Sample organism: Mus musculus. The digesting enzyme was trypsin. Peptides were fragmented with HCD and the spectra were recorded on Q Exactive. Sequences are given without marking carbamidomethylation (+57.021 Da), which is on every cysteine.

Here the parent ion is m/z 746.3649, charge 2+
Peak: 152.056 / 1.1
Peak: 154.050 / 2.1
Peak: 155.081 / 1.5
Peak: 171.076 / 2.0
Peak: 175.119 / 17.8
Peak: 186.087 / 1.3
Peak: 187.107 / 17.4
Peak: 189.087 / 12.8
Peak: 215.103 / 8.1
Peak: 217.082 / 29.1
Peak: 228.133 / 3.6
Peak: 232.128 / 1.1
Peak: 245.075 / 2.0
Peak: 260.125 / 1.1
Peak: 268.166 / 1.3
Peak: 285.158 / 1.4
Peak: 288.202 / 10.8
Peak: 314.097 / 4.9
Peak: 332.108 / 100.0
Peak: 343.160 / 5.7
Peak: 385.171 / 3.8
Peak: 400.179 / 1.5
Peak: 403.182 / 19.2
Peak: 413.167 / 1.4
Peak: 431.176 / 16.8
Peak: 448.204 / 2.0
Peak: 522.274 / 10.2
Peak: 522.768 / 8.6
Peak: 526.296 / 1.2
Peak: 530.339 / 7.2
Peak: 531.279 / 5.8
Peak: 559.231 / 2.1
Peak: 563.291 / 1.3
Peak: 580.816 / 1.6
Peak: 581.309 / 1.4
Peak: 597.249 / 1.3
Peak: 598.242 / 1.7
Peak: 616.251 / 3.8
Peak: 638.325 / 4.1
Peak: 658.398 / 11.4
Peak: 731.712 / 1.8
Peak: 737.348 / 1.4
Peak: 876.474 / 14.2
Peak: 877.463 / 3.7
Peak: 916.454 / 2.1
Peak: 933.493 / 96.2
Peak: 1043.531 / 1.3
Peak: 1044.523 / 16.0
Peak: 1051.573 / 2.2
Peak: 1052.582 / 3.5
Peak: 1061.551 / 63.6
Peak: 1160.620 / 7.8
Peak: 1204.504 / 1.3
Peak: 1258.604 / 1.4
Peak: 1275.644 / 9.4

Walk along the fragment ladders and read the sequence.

The precursor at m/z 746.3649, charge 2+, has a neutral mass of 1490.715 Da.

Starting from water plus a proton (19.018), the y series reads from the C-terminus:
y1 175.119: +156.101 = R
y2 288.202: +113.083 = L/I
y? 530.339: +242.137 = maybe E + L/I, or K + N; order not shown
y? 658.398: +128.059 = Q
y? 876.474: +218.076 = maybe A + M(+15.99), or M + S; order not shown
y? 933.493: +57.019 = G
y? 1061.551: +128.058 = Q
y? 1160.620: +99.069 = V
y? 1275.644: +115.024 = D
Step from the final y ion to the whole peptide (MH+): 216.08 = maybe D + T, or E + S; order not shown

Series: b; read from: N-terminus; start: a proton (1.007):
b2 217.082: +216.075 = maybe D + T, or E + S; order not shown
b3 332.108: +115.026 = D
b4 431.176: +99.068 = V
b5 559.231: +128.055 = Q
b6 616.251: +57.020 = G

These singly charged ions give only part of the sequence: (216.075 Da)DVQG(218.076 Da)Q(242.137 Da)LR. L = Leu or Ile.

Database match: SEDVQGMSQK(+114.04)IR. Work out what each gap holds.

- SE: calculated 216.075, observed 216.075
- MS: calculated 218.073, observed 218.076
- K(+114.04): calculated 242.138, observed 242.137
Calculated mass 1490.715 Da; observed 1490.715 Da.

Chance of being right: 99%
Fragment assignments:
- b3, 332.108
- y7, 933.493
- y8, 1061.551
- b2, 217.082
- a4, 403.182
- y1, 175.119
- DV-CO internal, 187.107
- b4, 431.176
- y8-NH3, 1044.523
- y6, 876.474
- a2, 189.087
- y4, 658.398
- y2, 288.202
- y8-H2O(2+), 522.274
- y10, 1275.644
- y8-NH3(2+), 522.768
- DV internal, 215.103
- y9, 1160.620
- y3, 530.339
- y8(2+), 531.279
- DVQ internal, 343.160
- b3-H2O, 314.097
- y10(2+), 638.325
- b6, 616.251
- VQ internal, 228.133
- b5, 559.231
- ED internal, 245.075
- b6-H2O, 598.242
- y9(2+), 580.816
- DVQG internal, 400.179
- b4-H2O, 413.167
- QG internal, 186.087
- y8-H2O, 1043.531